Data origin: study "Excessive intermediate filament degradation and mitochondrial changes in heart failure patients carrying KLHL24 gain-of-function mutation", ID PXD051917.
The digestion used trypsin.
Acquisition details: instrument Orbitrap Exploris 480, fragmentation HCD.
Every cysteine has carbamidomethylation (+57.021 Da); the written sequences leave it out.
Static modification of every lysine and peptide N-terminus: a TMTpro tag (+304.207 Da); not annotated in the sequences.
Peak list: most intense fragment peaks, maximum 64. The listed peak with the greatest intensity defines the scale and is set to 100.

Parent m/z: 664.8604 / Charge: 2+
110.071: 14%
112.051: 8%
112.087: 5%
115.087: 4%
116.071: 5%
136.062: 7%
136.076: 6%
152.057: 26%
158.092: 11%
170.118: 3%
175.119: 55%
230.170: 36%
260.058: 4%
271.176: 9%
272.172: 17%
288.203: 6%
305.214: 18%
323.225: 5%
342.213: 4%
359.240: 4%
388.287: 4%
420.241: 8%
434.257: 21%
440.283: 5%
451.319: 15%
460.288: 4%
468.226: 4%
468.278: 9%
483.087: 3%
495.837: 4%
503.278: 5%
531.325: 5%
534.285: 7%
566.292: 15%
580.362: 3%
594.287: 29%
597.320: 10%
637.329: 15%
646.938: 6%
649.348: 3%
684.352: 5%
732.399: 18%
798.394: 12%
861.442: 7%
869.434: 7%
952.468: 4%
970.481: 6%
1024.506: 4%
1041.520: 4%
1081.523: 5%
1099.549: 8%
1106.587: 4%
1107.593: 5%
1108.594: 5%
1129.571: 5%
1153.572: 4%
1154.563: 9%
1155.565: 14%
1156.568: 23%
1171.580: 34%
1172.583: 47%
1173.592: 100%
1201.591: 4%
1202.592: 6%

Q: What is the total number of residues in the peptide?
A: It has 9 residues.

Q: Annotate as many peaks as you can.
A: Imm-R-NH3 = 112.087; Imm-Y = 136.076; y1-NH3 = 158.092; y1 = 175.119; y2-NH3 = 271.176; y2 = 288.203; whole tag = 305.214; y3-NH3 = 342.213; y3 = 359.240; a1 = 440.283; y4 = 460.288; b1 = 468.278; y5 = 531.325; b2 = 597.320; b3 = 684.352; y7 = 732.399; b4 = 798.394; y8 = 861.442; b5 = 869.434; b6-H2O = 952.468; b6 = 970.481; b7 = 1041.520

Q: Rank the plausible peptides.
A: YESNATALR (very strong)